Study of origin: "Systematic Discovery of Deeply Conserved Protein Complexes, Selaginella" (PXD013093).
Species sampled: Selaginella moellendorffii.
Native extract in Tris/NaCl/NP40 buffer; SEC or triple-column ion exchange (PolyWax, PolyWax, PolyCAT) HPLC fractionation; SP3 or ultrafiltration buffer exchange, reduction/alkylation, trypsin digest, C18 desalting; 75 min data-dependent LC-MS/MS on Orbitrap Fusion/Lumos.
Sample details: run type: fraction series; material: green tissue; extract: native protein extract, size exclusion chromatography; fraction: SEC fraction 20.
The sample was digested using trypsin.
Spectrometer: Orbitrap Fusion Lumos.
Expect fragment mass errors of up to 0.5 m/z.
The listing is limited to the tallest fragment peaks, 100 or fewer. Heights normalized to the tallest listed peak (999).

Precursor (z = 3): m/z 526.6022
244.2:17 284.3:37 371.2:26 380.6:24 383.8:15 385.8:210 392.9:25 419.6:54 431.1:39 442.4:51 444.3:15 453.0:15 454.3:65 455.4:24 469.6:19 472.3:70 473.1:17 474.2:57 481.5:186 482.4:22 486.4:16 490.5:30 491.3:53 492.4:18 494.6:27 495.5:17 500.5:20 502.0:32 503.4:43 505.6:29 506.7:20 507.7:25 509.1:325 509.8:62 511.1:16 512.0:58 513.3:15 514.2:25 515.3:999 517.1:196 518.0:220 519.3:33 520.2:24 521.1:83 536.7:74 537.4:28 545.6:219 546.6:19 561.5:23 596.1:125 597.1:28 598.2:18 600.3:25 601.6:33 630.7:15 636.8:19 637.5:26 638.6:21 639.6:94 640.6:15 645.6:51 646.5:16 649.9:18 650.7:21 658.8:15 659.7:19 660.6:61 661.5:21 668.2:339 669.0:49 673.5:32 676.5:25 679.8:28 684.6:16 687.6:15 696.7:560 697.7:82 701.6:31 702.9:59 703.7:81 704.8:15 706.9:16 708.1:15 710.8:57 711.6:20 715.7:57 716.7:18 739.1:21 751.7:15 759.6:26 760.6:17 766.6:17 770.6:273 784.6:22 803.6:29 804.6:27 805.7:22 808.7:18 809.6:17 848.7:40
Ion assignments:
ion	m/z
y8^2	481.5
y9^2 +Q	545.6
y10^2 +T	596.1
y11^2 +S	639.6
y12^2 +G	668.2
y13^2 +G	696.7
b10-H2O^2	515.3
Assignment: WGGSTQTTVEEVKR (high)
Theoretical neutral mass: 1576.7845 Da
Precursor mass error: +0.1 ppm
Backbone bonds with an ion: 6 of 13
Order not fixed by the main ion series: T7-R14